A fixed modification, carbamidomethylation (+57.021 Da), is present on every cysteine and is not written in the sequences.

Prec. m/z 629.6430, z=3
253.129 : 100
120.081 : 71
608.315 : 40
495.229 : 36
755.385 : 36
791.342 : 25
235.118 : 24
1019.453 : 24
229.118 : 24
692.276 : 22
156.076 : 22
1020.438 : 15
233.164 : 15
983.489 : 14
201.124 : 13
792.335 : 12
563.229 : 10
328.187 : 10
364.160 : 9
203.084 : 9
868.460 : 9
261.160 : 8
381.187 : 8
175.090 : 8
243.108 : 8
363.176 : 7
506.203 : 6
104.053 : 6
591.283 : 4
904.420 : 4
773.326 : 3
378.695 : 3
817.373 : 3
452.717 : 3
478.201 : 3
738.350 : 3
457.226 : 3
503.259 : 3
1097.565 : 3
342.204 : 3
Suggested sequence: MASCLEVLDLFLNQPH (secure)
Modified residues: only the fixed ones
Calculated mass: 1885.9066 Da
Precursor error: +0.3 ppm
Explained intensity: 93%
Taxon: Homo sapiens
Residues whose order the peaks leave open: M1-A2, S3-L5
Ion assignments:
| m/z | ion |
|---|---|
| 104.053 | immonium M |
| 120.081 | immonium F |
| 156.076 | y1 |
| 175.090 | a2 |
| 201.124 | int(EV-CO) |
| 203.084 | b2 |
| 229.118 | int(EV) |
| 233.164 | int(LF-CO) |
| 235.118 | y2-H2O |
| 243.108 | int(NQ) |
| 253.129 | y2 |
| 261.160 | int(LF) |
| 328.187 | int(VLD) |
| 342.204 | int(LEV) |
| 363.176 | y3-H2O |
| 364.160 | y3-NH3 |
| 381.187 | y3 |
| 457.226 | int(EVLD) |
| 478.201 | y4-NH3 |
| 495.229 | y4 |
| 503.259 | int(FLNQ) |
| 563.229 | b5 |
| 591.283 | y5-NH3 |
| 608.315 | y5 |
| 692.276 | b6 |
| 738.350 | y6-NH3 |
| 755.385 | y6 |
| 773.326 | b7-H2O |
| 791.342 | b7 |
| 868.460 | y7 |
| 904.420 | b8 |
| 983.489 | y8 |
| 1019.453 | b9 |

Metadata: The sample derives from Homo sapiens. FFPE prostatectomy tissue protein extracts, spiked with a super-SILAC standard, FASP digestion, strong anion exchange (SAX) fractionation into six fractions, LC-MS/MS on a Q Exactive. For these spectra the fragmentation method was HCD.